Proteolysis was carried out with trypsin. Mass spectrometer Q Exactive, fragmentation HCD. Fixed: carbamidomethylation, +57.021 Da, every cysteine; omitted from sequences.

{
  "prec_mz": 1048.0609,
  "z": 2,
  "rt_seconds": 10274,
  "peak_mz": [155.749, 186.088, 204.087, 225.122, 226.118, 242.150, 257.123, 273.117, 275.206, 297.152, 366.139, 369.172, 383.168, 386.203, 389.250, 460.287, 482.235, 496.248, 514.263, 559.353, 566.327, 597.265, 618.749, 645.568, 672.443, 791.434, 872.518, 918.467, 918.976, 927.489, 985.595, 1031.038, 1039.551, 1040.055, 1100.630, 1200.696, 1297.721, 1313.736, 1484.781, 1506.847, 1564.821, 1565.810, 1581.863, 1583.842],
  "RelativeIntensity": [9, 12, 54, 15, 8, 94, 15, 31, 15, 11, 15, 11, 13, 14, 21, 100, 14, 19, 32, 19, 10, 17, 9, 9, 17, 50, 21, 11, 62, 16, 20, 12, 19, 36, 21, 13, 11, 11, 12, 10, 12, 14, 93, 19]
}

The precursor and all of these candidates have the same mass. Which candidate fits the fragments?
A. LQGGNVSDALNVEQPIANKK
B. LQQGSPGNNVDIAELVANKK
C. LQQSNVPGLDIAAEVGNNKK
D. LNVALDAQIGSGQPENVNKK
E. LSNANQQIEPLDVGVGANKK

Answer B: LQQGSPGNNVDIAELVANKK.

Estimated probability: 99%
Marked peaks: 460.287 y4 | 242.150 b2 | 1581.863 y15 | 918.976 y18-NH3²⁺ | 791.434 y15²⁺ | 1040.055 p-NH3²⁺ isotope | 514.263 b5 | 273.117 internal-QGS | 872.518 y8 | 1100.630 y10 | 389.250 y3 | 985.595 y9 | 1039.551 p-NH3²⁺ | 496.248 b5-H2O | 559.353 y5 | 597.265 internal-PGNNVD | 672.443 y6 | 927.489 y18²⁺ | 225.122 b2-NH3 | 257.123 internal-QQ | 275.206 y2 | 482.235 internal-PGNNV | 383.168 internal-PGNN | 1564.821 y15-NH3 | 186.088 internal-QG | 1484.781 y14 | 918.467 y18-H2O²⁺ | 1313.736 y12